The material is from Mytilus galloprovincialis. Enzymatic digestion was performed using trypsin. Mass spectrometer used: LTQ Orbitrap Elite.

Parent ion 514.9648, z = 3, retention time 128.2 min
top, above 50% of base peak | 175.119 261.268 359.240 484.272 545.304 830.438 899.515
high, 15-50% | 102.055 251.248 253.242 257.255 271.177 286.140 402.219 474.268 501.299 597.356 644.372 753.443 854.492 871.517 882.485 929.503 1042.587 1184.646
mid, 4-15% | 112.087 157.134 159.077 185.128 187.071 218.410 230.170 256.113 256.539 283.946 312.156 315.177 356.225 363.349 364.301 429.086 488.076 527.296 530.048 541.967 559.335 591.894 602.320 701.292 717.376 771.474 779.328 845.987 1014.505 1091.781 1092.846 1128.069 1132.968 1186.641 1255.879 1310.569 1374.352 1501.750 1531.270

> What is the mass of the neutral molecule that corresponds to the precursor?
Mass (neutral) 1541.873 Da, computed as (m/z − 1.00728) × 3.

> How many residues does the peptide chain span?
Residues: 12.

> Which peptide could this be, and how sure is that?
(tmt)-RDIVGEVADAIR (confident, 99%)

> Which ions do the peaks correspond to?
{"E immonium": 102.06, "R-NH3 immonium": 112.09, "AI-CO internal": 157.13, "GE-CO internal": 159.08, "y1": 175.12, "AI internal": 185.13, "GE internal": 187.07, "cleaved tag": 230.17, "y2-NH3": 271.18, "VGE internal": 286.14, "y3": 359.24, "y4": 474.27, "b2-NH3": 484.27, "b2": 501.30, "y5-H2O": 527.30, "y5": 545.30, "b3-NH3": 597.36, "y6": 644.37, "b5-NH3": 753.44, "y8": 830.44, "a6": 871.52, "b6-NH3": 882.49, "b6": 899.52, "y9": 929.50, "y10": 1042.59, "b9": 1184.65}

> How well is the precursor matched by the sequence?
Compared with the calculated m/z (514.9649), the error amounts to -0.2 ppm.

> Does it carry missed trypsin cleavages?
Cleavage was missed after R1, for a total of 1.

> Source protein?
alpha-L-fucosidase (MGAL_10B060485, A0A8B6HR56), residues 405 to 416.

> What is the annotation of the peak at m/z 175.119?
The peak at m/z 175.119 belongs to y1, i.e. the last residue (R), charge 1+.